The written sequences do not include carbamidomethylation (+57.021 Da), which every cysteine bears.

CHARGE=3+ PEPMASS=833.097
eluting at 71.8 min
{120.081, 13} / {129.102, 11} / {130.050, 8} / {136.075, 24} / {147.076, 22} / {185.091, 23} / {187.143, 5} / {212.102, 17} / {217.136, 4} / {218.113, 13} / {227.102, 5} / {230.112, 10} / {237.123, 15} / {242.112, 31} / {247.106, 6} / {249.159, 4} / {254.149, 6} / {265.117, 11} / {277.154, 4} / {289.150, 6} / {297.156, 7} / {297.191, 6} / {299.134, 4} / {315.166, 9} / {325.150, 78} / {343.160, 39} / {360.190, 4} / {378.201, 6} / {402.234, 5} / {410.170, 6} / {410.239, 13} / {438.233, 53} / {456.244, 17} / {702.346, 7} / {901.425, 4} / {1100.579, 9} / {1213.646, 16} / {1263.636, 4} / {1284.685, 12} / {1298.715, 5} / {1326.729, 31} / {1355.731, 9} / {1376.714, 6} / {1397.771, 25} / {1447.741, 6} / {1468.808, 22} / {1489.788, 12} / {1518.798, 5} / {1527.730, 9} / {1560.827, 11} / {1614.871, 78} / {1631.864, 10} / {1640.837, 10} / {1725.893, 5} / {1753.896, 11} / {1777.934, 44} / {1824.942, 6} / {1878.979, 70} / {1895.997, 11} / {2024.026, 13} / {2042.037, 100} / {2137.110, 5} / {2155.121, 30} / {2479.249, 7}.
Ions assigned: 147.076 is y1+ +Q, 218.113 is y2+ +A, 289.150 is y3+ +A, 402.234 is y4+ +I, 1614.871 is y14+, 1777.934 is y15+ +Y, 1878.979 is y16+ +T, 2042.037 is y17+ +Y, 2155.121 is y18+ +L, 185.091 is b2+ +[Acetyl]-AA, 242.112 is b3+ +G, 343.160 is b4+ +T, 456.244 is b5+ +L, 130.050 is y1-NH3+, 2024.026 is y17-H2O+, 2137.110 is y18-H2O+, 325.150 is b4-H2O+, 438.233 is b5-H2O+, 702.346 is b7-H2O+, 315.166 is a4+, 212.102 is internal AGT-H2O, 227.102 is internal PE, 230.112 is internal AGT, 237.123 is internal YT-CO, 247.106 is internal YT-H2O, 249.159 is internal LY-CO, 265.117 is internal YT, 277.154 is internal LY, 360.190 is internal TLY-H2O, 378.201 is internal TLY, 120.081 is immonium F, 136.075 is immonium Y
ID: [Acetyl]-AAGTLYTYPENWRAFKALIAAQ
Estimated confidence: 99%
Elemental formula: C117H173N29O32 | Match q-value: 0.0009 | Observed mass: 2496.269 Da | Residues whose order the peaks leave open: A1-A2, P9-L18

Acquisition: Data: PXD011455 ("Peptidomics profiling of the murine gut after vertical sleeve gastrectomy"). Sample origin: Mus musculus. Sample conditions: extract: 80% acetonitrile supernatant, HLB solid phase extraction, reduced and alkylated peptides. Enzyme: none (no digestion step). The instrument used was Q Exactive.